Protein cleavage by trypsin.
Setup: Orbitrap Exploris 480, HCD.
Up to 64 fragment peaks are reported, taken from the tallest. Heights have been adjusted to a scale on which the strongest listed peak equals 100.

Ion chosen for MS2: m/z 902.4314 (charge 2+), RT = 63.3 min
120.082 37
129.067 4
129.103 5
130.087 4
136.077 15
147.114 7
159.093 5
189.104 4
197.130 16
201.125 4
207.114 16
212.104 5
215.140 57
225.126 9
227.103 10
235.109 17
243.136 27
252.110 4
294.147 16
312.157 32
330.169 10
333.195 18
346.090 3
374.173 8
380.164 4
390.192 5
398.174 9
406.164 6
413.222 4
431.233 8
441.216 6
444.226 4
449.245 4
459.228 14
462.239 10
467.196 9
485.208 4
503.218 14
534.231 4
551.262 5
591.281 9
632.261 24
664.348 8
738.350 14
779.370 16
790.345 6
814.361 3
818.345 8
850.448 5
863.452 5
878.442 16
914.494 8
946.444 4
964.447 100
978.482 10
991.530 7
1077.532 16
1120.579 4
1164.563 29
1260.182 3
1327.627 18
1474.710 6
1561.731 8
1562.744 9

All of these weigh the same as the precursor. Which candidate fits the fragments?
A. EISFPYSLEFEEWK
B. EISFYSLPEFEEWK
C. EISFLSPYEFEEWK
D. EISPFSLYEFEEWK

EISFYSLPEFEEWK (B).

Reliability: very high
Labelled peaks: 964.447 (y7) | 215.140 (a2) | 120.082 (immonium F) | 312.157 (b3-H2O) | 1164.563 (y9) | 243.136 (b2) | 632.261 (int(PEFEE)) | 1327.627 (y10) | 333.195 (y2) | 235.109 (int(SF)) | 1077.532 (y8) | 207.114 (int(SF-CO)) | 136.077 (immonium Y) | 738.350 (y5) | 503.218 (int(PEFE)) | 459.228 (b4-H2O) | 227.103 (int(PE)) | 462.239 (y3) | 330.169 (b3) | 591.281 (y4) | 225.126 (b2-H2O) | 398.174 (int(SFY)) | 1562.744 (y12 M+1) | 374.173 (int(PEF)) | 818.345 (int(PEFEEW)) | 1561.731 (y12) | 147.114 (y1) | 406.164 (int(EFE)) | 1474.710 (y11) | 159.093 (immonium W) | 129.103 (y1-H2O) | 946.444 (y7-H2O) | 201.125 (int(IS)) | 444.226 (y3-H2O) | 380.164 (int(SFY-H2O)) | 130.087 (y1-NH3) | 485.208 (int(SFYS))